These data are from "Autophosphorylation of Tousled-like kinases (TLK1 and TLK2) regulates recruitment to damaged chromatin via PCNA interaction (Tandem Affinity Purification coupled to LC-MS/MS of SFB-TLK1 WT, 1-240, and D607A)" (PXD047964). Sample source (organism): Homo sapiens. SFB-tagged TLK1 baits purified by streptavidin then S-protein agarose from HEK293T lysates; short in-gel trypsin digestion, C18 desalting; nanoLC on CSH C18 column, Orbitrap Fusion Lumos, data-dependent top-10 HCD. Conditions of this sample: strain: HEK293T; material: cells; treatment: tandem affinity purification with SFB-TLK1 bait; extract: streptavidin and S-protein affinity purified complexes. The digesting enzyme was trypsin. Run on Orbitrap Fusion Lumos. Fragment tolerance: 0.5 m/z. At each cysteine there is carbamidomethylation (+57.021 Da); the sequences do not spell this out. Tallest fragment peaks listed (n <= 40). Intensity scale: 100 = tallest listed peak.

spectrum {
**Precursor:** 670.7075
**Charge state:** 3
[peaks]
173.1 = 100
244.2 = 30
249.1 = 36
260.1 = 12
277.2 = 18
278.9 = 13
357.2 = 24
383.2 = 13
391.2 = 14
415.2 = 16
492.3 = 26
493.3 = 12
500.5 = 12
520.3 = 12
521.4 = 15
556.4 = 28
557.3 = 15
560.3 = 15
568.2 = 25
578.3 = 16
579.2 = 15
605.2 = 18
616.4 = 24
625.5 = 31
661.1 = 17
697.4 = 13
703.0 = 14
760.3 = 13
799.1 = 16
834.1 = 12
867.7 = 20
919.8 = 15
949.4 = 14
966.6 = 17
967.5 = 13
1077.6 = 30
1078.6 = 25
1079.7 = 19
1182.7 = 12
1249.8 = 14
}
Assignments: 173.1 -> y2 | 249.1 -> a2 | 625.5 -> y11^2 | 867.7 -> y15^2 | 277.2 -> b2 | 415.2 -> y7^2 | 799.1 -> b13^2 | 919.8 -> b15^2 | 1249.8 -> y11 | 391.2 -> b3 | 520.3 -> b4
Proposed peptides: {"YLNEIKPPIIHYDLKPG": "99%"}
Modified residues: none; Matched intensity: 36%; Bond coverage: 7 of 16; Specificity: one end was not made by the enzyme; Residues the ladder does not order: Y1-L2, I5-K6, P7-I10, H11-D13, L14-K15, P16-G17